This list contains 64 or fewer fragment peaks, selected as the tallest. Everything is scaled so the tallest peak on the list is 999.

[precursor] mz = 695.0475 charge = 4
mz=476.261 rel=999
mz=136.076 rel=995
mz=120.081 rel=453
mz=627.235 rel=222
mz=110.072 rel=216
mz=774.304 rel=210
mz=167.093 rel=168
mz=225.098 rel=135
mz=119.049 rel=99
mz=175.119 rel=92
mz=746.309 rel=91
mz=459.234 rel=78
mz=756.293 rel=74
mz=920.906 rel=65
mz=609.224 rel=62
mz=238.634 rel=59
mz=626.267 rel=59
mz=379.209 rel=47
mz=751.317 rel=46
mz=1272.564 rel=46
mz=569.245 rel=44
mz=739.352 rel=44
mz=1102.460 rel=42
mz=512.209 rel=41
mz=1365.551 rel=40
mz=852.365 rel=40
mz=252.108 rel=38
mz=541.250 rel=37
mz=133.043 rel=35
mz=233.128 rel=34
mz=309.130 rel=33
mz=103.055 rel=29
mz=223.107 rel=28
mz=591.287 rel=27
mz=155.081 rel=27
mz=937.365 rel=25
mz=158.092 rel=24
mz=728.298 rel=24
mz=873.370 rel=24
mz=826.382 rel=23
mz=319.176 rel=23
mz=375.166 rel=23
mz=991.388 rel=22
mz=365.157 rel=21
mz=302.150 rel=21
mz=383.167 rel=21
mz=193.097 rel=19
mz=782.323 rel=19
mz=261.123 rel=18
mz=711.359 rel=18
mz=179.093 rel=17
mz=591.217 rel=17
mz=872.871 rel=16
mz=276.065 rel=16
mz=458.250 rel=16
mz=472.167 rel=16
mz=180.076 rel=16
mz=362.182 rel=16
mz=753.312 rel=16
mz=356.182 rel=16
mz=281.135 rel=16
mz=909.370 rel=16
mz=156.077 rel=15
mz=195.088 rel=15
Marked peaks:
110.072: imm(H)
120.081: imm(F)
133.043: imm(C(cam))
136.076: imm(Y)
155.081: internal PG
158.092: y1-NH3
175.119: y1
225.098: b2
233.128: internal YP-CO
238.634: y4++
252.108: internal H(+57.02)G
261.123: internal YP
276.065: internal C(+57.02)D
281.135: internal NH(+57.02)-CO
302.150: internal PGF
309.130: internal NH(+57.02)
362.182: y3-NH3
365.157: b4-H2O
375.166: internal PYN
379.209: y3
383.167: b4
458.250: y4-H2O
459.234: y4-NH3
476.261: y4
512.209: b5
569.245: internal PYNH(+57.02)
591.287: y5
609.224: b6-H2O
626.267: internal PYNH(+57.02)G
627.235: b6
739.352: internal PYNH(+57.02)GI
746.309: a7
751.317: y6
753.312: b12++
756.293: b7-H2O
774.304: b7
852.365: y7
872.871: b15-H2O++
873.370: b15-H2O++ isotope
909.370: a8
920.906: y15++
937.365: b8
1102.460: y9
1272.564: y11
Best candidate: HSGTEDFYPYNH(+57.02)GISYTC(+57.02)DPGFR [0.70]
Precursor neutral mass: 2776.161 Da

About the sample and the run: Source organism: Mus musculus. The study used heparin affinity proteomics to identify heparin-binding proteins in pancreas and plasma of normal mice and mice with caerulein-induced acute pancreatitis. This dataset covers the heparin-bound fraction of plasma from normal mice and mice with acute pancreatitis. Experimental condition: strain: CD1; material: plasma; extract: heparin-bound fraction; health: normal pancreas. Proteolysis: trypsin. Data were collected on Q Exactive.